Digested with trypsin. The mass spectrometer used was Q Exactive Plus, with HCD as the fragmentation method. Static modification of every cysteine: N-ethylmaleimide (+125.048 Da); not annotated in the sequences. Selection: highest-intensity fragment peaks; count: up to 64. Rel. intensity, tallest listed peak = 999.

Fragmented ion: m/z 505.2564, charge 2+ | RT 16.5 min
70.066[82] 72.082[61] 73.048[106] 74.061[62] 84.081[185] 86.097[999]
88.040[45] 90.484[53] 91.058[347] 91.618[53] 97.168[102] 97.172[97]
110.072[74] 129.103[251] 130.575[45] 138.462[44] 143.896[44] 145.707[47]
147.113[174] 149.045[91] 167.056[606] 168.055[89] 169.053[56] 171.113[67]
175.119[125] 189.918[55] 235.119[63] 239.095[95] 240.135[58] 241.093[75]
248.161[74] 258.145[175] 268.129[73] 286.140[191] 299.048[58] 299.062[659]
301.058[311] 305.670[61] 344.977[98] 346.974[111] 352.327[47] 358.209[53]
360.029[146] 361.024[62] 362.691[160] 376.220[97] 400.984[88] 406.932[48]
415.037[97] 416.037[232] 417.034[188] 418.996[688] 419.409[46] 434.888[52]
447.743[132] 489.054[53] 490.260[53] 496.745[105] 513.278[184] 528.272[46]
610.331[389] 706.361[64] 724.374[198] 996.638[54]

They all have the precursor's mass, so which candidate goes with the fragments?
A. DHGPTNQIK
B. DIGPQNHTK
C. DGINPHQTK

DGINPHQTK, labeled C. Ion types: b and y; matched: 2 for A, 6 for B and 10 for C.

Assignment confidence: 99%
Peak assignments:
mz,ion
70.066,imm(P)
74.061,imm(T)
84.081,imm(K-NH3)
86.097,imm(L/I)
88.040,a1
110.072,imm(H)
129.103,y1-H2O
147.113,y1
248.161,y2
258.145,a3
268.129,b3-H2O
286.140,b3
305.670,y5^2
358.209,y3-H2O
362.691,y6^2
376.220,y3
447.743,y8^2
496.745,precursor-NH3^2
513.278,y4
610.331,y5
706.361,y6-H2O
724.374,y6